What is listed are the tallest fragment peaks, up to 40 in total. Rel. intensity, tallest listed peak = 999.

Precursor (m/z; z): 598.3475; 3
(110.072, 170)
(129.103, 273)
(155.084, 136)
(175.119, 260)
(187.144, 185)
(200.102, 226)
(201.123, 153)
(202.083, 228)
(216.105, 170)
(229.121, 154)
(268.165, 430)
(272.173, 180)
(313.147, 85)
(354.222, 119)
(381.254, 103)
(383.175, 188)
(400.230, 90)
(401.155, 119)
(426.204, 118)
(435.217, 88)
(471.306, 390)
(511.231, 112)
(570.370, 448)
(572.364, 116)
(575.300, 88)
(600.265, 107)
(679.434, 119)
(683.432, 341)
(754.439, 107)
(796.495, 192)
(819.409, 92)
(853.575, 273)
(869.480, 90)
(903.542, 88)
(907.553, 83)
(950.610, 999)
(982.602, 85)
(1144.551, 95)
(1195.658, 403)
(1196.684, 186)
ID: SNTDIAQLPGLIVAKPR, 0.90
PTMs: none
Chemical formula: C79H137N23O24
Calculated monoisotopic mass: 1792.0207 Da
Error: -0.0 ppm
Matched intensity: 43%
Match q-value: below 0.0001
Protein: Peptidyl-tRNA hydrolase 1 (pth1, Q8NRV3)
Protein positions: 47-63
Protein's organism: Corynebacterium glutamicum
Precursor neutral mass: 1792.021 Da
Fragment matches: y9 950.610, y5 570.370, internal LPG 268.165, y4 471.306, y8 853.575, y1 175.119, b2 202.083, y15 2+ 796.495, y2 272.173

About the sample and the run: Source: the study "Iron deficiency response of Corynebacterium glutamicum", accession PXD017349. The sample was taken from Corynebacterium glutamicum ATCC 13032. Conditions of this sample: strain: ATCC 13032; genotype: wild type; material: cells; medium: glucose minimal medium; time: late exponential phase; treatment: regular iron; dose: 36 µM iron. The sample was digested using trypsin. Note that the instrument was TripleTOF 6600.